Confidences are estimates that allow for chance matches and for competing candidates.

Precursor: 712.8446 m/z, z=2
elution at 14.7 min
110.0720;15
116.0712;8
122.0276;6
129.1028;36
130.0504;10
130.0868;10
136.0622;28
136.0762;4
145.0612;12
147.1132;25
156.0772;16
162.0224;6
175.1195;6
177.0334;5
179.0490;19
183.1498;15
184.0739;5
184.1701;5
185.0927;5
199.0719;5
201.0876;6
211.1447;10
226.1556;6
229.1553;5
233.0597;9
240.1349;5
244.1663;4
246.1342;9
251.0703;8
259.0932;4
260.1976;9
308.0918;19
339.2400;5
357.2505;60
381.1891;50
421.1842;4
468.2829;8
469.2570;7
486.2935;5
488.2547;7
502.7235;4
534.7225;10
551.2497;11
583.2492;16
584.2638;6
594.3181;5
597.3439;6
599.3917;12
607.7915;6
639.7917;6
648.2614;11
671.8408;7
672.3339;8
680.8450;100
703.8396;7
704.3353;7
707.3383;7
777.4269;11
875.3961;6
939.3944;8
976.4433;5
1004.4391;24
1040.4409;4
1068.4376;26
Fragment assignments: 147.1132 [y1 +K], 260.1976 [y2 +L], 357.2505 [y3 +P], 486.2935 [y4 +E], 777.4269 [y7 +PGH], 648.2614 [b5], 939.3944 [b8 +PGH], 1068.4376 [b9 +E], 534.7225 [b9 2+], 583.2492 [b10 2+ +P], 639.7917 [b11 2+ +L], 129.1028 [y1-H2O], 130.0868 [y1-NH3], 339.2400 [y3-H2O], 468.2829 [y4-H2O], 584.2638 [b5-CH4SO], 875.3961 [b8-CH4SO], 1004.4391 [b9-CH4SO], 1040.4409 [a9], 680.8450 [p-CH4SO 2+], 703.8396 [p-H2O 2+], 704.3353 [p-NH3 2+], 421.1842 [internal-PGHE], 110.0720 [Imm-H]
Suggested sequence: (+42.01)-M(+15.99)MNGRPGHEPLK
Assignment confidence: 50%
Competing matches: (+42.01)-MM(+15.99)NGRPGHEPLK 35%
These differ only in where the modification sits.
Organism: Mus musculus

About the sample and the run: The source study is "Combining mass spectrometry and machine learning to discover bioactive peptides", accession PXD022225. Organism of origin: Mus musculus. Sample details: material: liver; strain: C57BL/KS; genotype: Lepr db/+; health: lean control; time: age 15 weeks. These are peptides measured without any protease digest. The experiment used HCD for fragmentation.